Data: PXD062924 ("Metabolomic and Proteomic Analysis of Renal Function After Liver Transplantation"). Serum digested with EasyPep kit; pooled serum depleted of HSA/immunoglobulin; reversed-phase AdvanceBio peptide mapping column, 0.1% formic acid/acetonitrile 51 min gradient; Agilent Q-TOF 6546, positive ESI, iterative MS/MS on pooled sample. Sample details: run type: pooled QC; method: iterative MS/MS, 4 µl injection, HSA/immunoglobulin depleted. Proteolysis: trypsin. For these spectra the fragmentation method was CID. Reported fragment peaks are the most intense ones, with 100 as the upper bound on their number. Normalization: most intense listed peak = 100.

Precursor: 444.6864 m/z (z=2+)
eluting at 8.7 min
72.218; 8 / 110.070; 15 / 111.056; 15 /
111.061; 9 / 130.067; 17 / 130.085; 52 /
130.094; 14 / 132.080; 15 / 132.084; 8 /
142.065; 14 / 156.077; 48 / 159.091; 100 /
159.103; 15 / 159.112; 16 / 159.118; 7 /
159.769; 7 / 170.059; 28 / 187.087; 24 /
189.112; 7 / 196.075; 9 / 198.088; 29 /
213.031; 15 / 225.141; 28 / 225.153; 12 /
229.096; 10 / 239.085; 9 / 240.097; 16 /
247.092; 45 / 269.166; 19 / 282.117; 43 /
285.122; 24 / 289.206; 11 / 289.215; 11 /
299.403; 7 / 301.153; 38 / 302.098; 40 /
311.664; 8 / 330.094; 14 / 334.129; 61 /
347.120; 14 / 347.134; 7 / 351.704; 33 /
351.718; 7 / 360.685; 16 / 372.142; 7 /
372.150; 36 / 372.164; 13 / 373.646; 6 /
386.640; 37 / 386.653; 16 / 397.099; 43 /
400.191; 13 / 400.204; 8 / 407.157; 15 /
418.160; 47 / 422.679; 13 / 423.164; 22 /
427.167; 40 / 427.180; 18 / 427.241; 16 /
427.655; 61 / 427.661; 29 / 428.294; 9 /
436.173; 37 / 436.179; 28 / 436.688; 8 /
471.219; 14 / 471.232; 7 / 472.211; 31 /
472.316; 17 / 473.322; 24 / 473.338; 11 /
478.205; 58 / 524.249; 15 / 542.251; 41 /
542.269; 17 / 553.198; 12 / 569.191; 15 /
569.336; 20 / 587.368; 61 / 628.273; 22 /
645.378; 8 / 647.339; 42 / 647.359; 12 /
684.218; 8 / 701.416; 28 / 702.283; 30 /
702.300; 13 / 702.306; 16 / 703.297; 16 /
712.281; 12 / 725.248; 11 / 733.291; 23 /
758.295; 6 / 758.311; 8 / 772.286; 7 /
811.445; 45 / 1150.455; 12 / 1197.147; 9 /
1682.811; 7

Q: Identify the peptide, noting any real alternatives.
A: WC[Carbamidomethyl]AVSEH
Match probability: 99%

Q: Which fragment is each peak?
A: 156.077 y1, 285.122 y2, 372.150 y3, 471.219 y4, 542.251 y5, 702.283 y6, 347.120 b2, 418.160 b3, 733.291 b6, 524.249 y5-H2O, 436.173 prec-NH3^2, 110.070 H immonium, 159.091 W immonium

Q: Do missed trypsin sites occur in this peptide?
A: None were missed.

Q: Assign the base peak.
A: The peak at m/z 159.091 is assigned to W immonium, which represents the immonium ion of tryptophan.

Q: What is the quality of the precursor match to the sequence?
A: Using the theoretical m/z of 444.6871, one obtains an error of -1.5 ppm.